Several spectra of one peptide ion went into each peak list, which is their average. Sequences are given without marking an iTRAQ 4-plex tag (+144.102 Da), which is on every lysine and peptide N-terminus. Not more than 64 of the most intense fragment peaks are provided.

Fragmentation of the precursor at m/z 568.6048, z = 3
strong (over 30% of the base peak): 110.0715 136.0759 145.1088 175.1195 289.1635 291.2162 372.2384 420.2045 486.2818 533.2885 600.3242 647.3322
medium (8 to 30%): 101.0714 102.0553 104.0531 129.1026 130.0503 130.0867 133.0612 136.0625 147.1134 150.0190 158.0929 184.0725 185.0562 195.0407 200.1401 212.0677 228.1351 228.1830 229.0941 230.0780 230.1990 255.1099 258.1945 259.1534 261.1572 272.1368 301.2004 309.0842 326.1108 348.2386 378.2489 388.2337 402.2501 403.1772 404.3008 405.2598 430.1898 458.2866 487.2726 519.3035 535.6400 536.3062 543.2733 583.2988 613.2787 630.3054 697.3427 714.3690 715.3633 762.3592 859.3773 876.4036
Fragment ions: 175.1195 [y1 +R], 289.1635 [y2 +N], 420.2045 [y3 +M], 533.2885 [y4 +I], 647.3322 [y5 +N], 762.3592 [y6 +D], 876.4036 [y7 +N], 258.1945 [b1 +I], 372.2384 [b2 +N], 486.2818 [b3 +N], 600.3242 [b4 +N], 714.3690 [b5 +N], 158.0929 [y1-NH3], 272.1368 [y2-NH3], 403.1772 [y3-NH3], 630.3054 [y5-NH3], 859.3773 [y7-NH3], 430.1898 [y7-NH3 2+], 583.2988 [b4-NH3], 697.3427 [b5-NH3], 230.1990 [a1], 458.2866 [a3], 200.1401 [internal NI-CO], 228.1351 [internal NI], 229.0941 [internal NN], 230.0780 [internal ND], 104.0531 [imm M], 145.1088 [intact tag], 715.3633 [b5 isotope]
Best candidate: INNNNNNDNIMNR
Chance of being right: 0.99
Runners-up: none in contention
Explained intensity: 55%; Cleavages seen: 12 of 12; Residues the ladder does not order: none

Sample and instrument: This one is from Plasmodium falciparum. The technique used to fragment the peptides was HCD.